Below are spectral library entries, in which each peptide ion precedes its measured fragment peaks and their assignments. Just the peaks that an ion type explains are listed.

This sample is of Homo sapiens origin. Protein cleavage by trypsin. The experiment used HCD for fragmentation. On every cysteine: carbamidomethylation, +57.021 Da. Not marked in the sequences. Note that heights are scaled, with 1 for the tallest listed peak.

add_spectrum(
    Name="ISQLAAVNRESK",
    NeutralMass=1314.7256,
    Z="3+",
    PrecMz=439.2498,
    data={101.072: (0.163, "imm(Q)"), 129.102: (0.261, "y1-H2O"), 130.086: (0.140, "y1-NH3"), 147.113: (0.234, "y1"), 157.134: (0.068, "internal-LA-CO"), 173.129: (0.374, "a2"), 185.129: (0.147, "internal-LA"), 201.124: (0.067, "b2"), 216.098: (1.000, "internal-SQ"), 234.145: (0.164, "y2"), 312.156: (0.049, "b3-NH3"), 329.182: (0.063, "b3"), 402.222: (0.116, "y7 2+"), 494.282: (0.069, "y9 2+"), 549.308: (0.160, "y10-H2O 2+"), 601.827: (0.086, "y11 2+"), 615.322: (0.049, "y5-H2O"), 616.305: (0.057, "y5-NH3"), 633.332: (0.497, "y5"), 732.401: (0.426, "y6"), 803.438: (0.556, "y7"), 874.475: (0.865, "y8"), 987.559: (0.464, "y9")}
)
Certainty: 99%

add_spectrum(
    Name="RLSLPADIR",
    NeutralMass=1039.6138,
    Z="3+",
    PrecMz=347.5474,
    data={169.098: (0.047, "internal-PA"), 175.120: (0.051, "y1"), 270.193: (0.125, "b2"), 284.125: (0.123, "internal-PAD"), 286.165: (0.943, "y5 2+"), 288.204: (0.830, "y2"), 329.231: (0.050, "a3"), 339.215: (0.119, "b3-H2O"), 357.226: (0.621, "b3"), 403.232: (0.311, "y3"), 442.315: (0.510, "a4"), 452.302: (0.046, "b4-H2O"), 470.310: (1.000, "b4"), 474.269: (0.369, "y4"), 571.323: (0.594, "y5")}
)
Certainty: 99%